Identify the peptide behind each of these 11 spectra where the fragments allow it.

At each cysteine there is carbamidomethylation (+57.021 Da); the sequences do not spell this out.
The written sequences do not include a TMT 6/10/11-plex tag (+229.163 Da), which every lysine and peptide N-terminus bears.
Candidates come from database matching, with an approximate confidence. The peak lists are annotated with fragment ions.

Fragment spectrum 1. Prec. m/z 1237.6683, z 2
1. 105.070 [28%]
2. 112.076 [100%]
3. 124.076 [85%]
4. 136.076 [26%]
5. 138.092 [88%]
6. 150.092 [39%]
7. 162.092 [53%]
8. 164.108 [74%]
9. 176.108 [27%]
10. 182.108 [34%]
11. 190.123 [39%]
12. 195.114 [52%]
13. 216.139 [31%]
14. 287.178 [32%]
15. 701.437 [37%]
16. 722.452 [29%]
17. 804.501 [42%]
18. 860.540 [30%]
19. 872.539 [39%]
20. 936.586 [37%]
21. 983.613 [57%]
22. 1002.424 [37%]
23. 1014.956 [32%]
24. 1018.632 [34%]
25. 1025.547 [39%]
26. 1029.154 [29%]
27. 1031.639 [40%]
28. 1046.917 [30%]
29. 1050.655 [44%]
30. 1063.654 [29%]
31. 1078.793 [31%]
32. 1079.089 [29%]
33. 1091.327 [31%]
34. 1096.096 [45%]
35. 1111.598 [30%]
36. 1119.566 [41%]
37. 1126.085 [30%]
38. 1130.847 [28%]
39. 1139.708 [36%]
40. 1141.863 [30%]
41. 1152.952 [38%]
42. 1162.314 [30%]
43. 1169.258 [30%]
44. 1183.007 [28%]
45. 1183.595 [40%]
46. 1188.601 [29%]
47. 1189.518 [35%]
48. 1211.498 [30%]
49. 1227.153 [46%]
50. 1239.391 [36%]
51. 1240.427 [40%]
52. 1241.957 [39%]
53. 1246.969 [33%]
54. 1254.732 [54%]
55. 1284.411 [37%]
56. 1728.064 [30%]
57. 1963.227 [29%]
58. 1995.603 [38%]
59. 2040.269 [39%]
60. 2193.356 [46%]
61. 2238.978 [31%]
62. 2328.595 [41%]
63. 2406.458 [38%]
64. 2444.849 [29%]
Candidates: unassigned
Precursor neutral mass: 2473.322 Da

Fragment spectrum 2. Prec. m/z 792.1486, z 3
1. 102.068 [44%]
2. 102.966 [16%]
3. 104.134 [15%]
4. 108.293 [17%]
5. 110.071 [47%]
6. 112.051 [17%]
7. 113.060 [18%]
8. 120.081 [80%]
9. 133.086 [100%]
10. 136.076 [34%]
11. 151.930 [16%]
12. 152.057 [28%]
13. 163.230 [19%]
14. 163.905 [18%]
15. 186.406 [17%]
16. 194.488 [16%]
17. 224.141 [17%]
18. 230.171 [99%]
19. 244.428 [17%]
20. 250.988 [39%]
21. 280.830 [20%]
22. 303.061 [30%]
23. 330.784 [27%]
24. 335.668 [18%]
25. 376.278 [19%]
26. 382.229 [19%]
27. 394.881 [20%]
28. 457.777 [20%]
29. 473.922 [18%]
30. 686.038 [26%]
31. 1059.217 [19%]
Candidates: not identified
Precursor neutral mass: 2373.424 Da

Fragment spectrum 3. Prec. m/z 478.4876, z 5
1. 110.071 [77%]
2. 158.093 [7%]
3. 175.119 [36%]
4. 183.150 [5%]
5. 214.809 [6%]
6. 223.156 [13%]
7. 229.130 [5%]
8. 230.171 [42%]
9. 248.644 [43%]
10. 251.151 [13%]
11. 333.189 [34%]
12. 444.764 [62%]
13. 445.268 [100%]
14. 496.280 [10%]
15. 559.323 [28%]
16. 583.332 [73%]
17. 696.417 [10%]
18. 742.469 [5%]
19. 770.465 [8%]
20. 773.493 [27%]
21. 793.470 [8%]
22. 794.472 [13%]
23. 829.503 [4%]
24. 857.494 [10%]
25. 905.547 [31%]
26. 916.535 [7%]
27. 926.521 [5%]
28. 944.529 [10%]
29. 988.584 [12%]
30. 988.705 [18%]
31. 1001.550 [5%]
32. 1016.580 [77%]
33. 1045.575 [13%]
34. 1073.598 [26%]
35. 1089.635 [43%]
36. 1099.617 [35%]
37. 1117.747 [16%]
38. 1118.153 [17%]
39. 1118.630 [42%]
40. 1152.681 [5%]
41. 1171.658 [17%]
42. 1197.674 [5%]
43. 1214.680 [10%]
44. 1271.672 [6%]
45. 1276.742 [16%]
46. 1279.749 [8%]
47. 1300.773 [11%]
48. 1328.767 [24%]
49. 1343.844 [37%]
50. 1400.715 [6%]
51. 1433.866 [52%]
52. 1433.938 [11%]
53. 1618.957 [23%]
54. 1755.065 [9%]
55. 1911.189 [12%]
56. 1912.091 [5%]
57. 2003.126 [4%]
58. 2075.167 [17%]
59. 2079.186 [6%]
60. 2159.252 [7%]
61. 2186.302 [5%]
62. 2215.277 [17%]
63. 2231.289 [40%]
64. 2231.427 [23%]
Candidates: no reliable match
Precursor neutral mass: 2387.402 Da

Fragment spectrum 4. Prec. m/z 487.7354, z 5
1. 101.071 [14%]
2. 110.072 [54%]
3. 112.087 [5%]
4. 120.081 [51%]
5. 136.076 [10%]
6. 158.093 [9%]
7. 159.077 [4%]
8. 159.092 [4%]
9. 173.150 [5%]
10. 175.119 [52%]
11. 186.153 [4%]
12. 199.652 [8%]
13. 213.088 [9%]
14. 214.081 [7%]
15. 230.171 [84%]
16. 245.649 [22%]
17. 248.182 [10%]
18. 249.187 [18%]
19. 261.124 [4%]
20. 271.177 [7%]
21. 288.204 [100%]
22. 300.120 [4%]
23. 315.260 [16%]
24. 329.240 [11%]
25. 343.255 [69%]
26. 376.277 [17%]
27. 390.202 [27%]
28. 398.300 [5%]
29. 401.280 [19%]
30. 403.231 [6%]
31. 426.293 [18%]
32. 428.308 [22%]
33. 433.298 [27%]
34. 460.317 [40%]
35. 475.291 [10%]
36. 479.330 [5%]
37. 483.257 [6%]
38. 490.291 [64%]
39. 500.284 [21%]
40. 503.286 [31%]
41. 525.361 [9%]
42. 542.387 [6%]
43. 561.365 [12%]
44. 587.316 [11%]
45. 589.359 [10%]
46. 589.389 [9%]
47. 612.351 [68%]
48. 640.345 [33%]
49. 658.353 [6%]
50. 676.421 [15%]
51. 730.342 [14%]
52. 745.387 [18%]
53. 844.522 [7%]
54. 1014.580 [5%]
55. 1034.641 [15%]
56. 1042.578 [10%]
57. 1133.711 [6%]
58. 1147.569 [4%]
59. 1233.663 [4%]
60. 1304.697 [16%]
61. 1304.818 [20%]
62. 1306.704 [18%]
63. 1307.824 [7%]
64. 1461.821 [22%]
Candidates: no peptide assigned
Precursor neutral mass: 2433.641 Da

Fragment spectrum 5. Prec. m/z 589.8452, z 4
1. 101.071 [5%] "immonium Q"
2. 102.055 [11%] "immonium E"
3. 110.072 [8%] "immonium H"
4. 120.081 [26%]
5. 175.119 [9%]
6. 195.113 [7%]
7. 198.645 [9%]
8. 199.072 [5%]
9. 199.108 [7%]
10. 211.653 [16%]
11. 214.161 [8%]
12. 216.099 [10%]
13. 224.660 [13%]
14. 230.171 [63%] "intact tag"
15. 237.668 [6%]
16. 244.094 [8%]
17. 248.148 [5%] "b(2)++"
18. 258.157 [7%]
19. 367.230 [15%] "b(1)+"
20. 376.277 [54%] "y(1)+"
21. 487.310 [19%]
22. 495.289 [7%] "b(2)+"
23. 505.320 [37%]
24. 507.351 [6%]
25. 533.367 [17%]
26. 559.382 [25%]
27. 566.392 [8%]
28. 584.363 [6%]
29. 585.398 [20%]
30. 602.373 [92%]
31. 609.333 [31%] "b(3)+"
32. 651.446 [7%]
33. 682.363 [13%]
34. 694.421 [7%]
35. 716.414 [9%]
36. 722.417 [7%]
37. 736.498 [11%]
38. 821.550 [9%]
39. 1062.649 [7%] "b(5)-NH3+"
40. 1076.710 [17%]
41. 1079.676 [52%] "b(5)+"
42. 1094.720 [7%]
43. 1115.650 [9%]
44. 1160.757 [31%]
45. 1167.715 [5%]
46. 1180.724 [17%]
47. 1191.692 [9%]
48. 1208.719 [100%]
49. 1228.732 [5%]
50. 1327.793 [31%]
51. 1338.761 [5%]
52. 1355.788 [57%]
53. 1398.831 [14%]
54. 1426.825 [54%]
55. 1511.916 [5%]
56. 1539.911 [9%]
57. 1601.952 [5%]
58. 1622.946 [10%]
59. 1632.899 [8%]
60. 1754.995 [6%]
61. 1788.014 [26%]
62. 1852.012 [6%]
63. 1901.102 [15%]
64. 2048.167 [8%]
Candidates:
1. HQNKLREATEDLSK [0.35]
2. anything else [0.65]
Precursor neutral mass: 2355.352 Da

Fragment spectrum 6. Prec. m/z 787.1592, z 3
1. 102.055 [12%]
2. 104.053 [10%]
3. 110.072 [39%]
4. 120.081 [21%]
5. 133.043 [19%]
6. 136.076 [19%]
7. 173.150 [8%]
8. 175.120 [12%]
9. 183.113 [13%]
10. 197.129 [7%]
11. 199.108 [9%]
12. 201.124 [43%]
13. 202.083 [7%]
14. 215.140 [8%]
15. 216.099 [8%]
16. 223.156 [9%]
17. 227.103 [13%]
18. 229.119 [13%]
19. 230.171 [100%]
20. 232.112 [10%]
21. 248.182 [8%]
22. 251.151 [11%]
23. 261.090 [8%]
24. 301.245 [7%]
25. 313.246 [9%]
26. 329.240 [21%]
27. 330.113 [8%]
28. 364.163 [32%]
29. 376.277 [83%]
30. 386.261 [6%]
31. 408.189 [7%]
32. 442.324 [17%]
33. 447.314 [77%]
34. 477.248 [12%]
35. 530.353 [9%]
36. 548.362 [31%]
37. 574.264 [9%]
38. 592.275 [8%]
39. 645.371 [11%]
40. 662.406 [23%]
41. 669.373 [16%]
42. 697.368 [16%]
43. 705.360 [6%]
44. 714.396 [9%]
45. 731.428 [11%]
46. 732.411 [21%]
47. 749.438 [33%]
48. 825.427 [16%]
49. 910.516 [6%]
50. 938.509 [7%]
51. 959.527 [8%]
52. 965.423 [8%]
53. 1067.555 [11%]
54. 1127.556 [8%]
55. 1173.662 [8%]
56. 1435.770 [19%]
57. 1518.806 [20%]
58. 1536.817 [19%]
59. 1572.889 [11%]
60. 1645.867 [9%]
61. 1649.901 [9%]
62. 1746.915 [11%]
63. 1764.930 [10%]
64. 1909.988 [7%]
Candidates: unidentified
Precursor neutral mass: 2358.456 Da

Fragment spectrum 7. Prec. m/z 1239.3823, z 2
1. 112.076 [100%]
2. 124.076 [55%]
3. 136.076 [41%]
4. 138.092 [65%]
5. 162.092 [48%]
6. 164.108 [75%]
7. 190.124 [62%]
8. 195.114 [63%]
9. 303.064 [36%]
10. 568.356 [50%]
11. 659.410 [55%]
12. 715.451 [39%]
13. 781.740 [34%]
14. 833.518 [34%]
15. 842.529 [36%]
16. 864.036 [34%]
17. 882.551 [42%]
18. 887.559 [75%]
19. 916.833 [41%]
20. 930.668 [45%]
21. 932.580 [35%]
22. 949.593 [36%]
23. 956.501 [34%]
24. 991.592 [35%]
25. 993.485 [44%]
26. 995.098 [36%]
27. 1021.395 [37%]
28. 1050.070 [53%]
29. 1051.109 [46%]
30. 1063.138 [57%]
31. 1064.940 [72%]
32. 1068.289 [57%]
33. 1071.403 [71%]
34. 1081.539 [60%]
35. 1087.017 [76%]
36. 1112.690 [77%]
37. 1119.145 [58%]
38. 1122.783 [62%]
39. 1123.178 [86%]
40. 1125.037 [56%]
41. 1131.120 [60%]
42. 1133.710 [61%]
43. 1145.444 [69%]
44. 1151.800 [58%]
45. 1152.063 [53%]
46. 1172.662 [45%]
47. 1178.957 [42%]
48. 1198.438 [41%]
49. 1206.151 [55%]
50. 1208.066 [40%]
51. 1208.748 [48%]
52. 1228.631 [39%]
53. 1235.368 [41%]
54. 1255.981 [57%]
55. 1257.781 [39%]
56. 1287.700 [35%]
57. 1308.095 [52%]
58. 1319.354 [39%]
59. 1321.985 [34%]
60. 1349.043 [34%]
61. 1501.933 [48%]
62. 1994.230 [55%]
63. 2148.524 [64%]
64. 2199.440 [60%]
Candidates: no confident match
Precursor neutral mass: 2476.750 Da

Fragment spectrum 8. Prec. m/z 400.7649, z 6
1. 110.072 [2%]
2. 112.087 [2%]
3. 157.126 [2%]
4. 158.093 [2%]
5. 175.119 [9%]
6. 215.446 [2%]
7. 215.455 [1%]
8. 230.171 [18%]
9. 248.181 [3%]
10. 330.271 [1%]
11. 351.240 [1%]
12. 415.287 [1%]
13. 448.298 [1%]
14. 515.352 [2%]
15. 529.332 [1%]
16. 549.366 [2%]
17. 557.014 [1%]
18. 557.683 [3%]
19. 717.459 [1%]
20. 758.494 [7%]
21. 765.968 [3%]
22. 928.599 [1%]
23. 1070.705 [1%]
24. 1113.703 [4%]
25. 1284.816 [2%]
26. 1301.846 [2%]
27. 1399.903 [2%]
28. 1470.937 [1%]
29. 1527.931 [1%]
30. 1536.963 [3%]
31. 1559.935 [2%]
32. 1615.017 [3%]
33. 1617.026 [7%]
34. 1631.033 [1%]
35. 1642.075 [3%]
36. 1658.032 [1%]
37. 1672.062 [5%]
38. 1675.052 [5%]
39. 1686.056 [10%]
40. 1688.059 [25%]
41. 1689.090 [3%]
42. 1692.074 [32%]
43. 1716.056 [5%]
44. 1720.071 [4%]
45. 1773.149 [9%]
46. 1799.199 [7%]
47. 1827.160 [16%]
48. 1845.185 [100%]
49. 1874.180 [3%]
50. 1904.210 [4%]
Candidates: not identified
Precursor neutral mass: 2398.546 Da

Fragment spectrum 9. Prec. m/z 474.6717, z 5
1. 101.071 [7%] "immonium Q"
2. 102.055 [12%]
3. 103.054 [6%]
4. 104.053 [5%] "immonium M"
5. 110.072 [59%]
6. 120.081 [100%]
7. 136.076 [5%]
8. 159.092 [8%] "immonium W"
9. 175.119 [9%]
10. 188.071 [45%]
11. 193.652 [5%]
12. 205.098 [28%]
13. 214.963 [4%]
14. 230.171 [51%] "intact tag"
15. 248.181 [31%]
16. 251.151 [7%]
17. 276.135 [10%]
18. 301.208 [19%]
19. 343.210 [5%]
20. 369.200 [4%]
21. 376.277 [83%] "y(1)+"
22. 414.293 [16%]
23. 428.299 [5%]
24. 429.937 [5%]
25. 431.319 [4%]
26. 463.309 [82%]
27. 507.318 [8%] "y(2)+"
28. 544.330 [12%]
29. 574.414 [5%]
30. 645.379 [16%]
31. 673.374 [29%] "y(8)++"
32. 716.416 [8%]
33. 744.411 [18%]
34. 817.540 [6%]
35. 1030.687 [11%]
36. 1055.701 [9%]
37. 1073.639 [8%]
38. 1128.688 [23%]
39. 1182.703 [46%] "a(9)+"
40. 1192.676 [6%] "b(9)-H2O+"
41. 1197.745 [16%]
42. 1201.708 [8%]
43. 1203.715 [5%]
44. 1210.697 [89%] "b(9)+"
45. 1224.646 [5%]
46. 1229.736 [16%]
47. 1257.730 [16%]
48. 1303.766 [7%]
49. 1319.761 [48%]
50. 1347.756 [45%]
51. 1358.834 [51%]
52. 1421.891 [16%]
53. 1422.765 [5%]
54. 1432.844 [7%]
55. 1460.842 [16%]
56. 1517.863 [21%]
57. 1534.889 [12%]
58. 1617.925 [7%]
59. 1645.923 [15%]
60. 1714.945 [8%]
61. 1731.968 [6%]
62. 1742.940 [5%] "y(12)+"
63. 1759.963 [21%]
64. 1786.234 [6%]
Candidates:
1. QVAVRGPSWLWQQPMK [0.30]
2. anything else [0.70]
Precursor neutral mass: 2368.322 Da

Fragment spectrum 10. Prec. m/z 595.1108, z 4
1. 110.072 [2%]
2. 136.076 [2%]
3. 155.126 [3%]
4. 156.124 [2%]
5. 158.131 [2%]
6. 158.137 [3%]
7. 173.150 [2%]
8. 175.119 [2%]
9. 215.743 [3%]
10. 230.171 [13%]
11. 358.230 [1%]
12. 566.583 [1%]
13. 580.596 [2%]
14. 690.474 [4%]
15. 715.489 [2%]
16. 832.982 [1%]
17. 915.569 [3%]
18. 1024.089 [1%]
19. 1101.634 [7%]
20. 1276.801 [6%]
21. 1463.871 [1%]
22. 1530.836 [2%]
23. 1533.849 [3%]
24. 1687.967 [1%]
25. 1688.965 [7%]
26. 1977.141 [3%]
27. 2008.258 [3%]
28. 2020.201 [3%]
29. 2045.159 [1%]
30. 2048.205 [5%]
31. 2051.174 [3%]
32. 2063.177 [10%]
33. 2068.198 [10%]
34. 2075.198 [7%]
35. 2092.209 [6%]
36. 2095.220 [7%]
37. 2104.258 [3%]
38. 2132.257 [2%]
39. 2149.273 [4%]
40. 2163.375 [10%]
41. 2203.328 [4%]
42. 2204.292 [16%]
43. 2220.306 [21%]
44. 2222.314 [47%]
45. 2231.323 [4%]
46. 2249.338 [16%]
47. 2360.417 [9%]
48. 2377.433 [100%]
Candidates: unknown
Precursor neutral mass: 2376.414 Da

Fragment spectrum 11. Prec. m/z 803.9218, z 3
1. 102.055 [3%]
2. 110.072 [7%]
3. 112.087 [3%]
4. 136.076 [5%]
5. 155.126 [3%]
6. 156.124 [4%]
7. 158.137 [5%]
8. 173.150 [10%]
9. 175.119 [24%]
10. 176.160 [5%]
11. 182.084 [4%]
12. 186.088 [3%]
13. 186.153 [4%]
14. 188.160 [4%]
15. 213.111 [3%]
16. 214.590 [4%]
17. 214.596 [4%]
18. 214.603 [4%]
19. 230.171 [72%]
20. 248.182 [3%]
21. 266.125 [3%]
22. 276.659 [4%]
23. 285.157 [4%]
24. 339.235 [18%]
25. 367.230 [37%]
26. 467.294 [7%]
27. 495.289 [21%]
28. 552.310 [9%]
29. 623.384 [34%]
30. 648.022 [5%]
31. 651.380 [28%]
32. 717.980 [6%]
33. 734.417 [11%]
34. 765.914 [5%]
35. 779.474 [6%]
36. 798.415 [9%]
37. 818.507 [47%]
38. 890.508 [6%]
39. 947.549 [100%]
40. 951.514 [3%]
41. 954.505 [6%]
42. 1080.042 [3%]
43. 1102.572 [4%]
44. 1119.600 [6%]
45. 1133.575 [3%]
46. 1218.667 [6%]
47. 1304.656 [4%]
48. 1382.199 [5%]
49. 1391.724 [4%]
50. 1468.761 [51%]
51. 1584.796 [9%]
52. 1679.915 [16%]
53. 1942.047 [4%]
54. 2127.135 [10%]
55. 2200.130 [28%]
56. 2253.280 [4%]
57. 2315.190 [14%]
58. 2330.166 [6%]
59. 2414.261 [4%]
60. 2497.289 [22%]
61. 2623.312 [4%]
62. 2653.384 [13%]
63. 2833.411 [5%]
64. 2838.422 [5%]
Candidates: unknown
Precursor neutral mass: 2408.744 Da

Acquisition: The specimen is from Homo sapiens. Protease used: trypsin. Source instrument: Q Exactive HF-X. The peak lists were processed by MaxQuant, which moves fragments of known charge to their 1+ m/z.